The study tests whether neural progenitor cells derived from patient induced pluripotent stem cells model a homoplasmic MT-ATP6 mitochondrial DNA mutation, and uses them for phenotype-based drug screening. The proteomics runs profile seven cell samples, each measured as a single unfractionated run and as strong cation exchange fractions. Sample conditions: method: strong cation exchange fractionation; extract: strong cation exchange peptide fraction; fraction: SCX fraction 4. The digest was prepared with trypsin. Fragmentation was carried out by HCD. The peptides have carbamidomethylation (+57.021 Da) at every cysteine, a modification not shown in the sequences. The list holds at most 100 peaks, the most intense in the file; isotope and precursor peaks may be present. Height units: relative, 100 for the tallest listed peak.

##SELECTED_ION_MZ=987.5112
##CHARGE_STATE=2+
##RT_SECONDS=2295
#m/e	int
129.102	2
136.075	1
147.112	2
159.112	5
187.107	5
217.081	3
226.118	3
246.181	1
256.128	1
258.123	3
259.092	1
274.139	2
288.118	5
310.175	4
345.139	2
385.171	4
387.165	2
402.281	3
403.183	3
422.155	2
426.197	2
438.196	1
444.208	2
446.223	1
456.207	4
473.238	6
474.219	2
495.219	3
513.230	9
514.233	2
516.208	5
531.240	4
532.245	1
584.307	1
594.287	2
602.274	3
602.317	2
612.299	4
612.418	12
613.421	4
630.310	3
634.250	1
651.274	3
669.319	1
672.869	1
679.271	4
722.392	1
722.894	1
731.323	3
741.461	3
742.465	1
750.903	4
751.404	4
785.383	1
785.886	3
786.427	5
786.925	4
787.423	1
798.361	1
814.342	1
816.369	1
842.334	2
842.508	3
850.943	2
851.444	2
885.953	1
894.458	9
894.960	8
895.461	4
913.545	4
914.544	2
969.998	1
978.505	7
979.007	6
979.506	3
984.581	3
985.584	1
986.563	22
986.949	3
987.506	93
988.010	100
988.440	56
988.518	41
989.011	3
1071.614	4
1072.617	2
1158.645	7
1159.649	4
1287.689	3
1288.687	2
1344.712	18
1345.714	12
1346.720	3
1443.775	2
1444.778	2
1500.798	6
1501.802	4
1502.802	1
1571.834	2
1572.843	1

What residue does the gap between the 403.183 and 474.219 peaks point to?
Peak-to-peak difference 71.036; matches alanine (A), residue mass 71.037.

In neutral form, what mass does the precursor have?
In daltons, 1973.008, from (m/z − 1.00728) × 2.

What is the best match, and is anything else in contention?
SVSEAGVGESSAATEPIRVK - confident, 99%

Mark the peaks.
129.102 is y1-18, 147.112 is y1, 159.112 is a2, 187.107 is b2, 217.081 is internal SE, 246.181 is y2, 256.128 is b3-18, 274.139 is b3, 288.118 is internal SEA, 345.139 is internal SEAG, 385.171 is b4-18, 402.281 is y3, 403.183 is b4, 446.223 is a5, 456.207 is b5-18, 474.219 is b5, 513.230 is b6-18, 514.233 is b6-18+i, 531.240 is b6, 532.245 is b6+i, 602.317 is a7, 612.299 is b7-18, 612.418 is y5, 613.421 is y5+i, 630.310 is b7, 669.319 is b8-18, 722.392 is y14^2, 722.894 is y14^2+i, 741.461 is y6, 742.465 is y6+i, 750.903 is y15^2, 751.404 is y15^2+i, 786.427 is y16^2, 786.925 is y16^2+i, 787.423 is y16^2+2i, 798.361 is b9-18, 816.369 is b9, 842.508 is y7, 850.943 is y17^2, 851.444 is y17^2+i, 885.953 is y18-17^2, 894.458 is y18^2, 894.960 is y18^2+i, 895.461 is y18^2+2i, 913.545 is y8, 914.544 is y8+i, 978.505 is prec-18^2, 979.007 is prec-18^2+i, 979.506 is prec-18^2+2i, 984.581 is y9, 985.584 is y9+i, 987.506 is prec^2, 988.010 is prec^2+i, 988.518 is prec^2+2i, 989.011 is prec^2+3i, 1071.614 is y10, 1072.617 is y10+i, 1158.645 is y11, 1159.649 is y11+i, 1287.689 is y12, 1288.687 is y12+i, 1344.712 is y13, 1345.714 is y13+i, 1346.720 is y13+2i, 1443.775 is y14, 1444.778 is y14+i, 1500.798 is y15, 1501.802 is y15+i, 1502.802 is y15+2i, 1571.834 is y16, 1572.843 is y16+i